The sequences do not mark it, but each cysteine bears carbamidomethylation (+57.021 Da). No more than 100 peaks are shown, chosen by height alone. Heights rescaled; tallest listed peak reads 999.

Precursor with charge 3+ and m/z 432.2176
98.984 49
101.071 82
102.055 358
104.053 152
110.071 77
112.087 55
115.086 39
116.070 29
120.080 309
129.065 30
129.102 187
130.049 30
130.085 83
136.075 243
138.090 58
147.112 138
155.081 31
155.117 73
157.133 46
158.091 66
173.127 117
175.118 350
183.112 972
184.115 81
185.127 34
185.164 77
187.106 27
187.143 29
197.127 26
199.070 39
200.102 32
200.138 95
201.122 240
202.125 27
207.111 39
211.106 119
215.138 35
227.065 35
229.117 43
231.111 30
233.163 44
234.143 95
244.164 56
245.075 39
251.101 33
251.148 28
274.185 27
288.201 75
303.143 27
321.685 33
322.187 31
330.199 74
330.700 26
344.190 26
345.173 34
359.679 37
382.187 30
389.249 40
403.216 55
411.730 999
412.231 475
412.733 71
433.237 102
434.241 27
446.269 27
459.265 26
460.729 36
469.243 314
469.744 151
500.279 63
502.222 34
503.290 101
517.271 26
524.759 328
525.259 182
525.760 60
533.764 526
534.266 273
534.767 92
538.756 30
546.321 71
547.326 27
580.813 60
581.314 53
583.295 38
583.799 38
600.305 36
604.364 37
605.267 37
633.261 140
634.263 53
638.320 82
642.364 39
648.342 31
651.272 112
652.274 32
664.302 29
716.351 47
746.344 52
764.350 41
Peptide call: EVEDYRNTLR
Posterior probability: 0.99
Competing matches: none found
Modified residues: none
Theoretical neutral mass: 1293.6313 Da
Mass error: -0.3 ppm
Explained intensity: 55%
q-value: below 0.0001
Protein: Desmoplakin (DSP, A0A671Y523)
Measured neutral mass: 1293.631 Da
Residues whose order the peaks leave open: none
Labelled peaks:
- y1, 175.118
- y2, 288.201
- y3, 389.249
- y4, 503.290
- y5++, 330.199
- y6++, 411.730
- y7++, 469.243
- y8++, 533.764
- y9++, 583.295
- b2, 229.117
- y1-NH3, 158.091
- y5-NH3, 642.364
- y5-NH3++, 321.685
- y6-NH3++, 403.216
- y7-NH3++, 460.729
- y8-H2O++, 524.759
- b2-H2O, 211.106
- a1, 102.055
- a2, 201.122
- TL-CO internal, 187.143
- TL-H2O internal, 197.127
- TL internal, 215.138
- ED-H2O internal, 227.065
- ED internal, 245.075
- Imm-R-NH3, 112.087
- Imm-Y, 136.075
- a2 13C, 202.125
- y5++ 13C, 330.700
- y6++ 13C, 412.231
- y6++ 13C2, 412.733
- y7++ 13C, 469.744
- y8-H2O++ 13C, 525.259
- y8-H2O++ 13C2, 525.760
- y8++ 13C, 534.266
- y8++ 13C2, 534.767
- y9++ 13C, 583.799
Likely co-fragmented peptide: MSREEILAQSK, 3+, precursor 431.23. Ions: y1 147.112, y2 234.143, y4 433.237, y5 546.321, b5 633.261, b6 746.344

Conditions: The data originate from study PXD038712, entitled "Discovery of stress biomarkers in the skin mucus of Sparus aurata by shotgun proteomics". The specimen is from Sparus aurata. Sample details: material: skin mucus; treatment: hypoxia. The peptides result from digestion with trypsin. Tandem mass spectra were obtained on Q Exactive.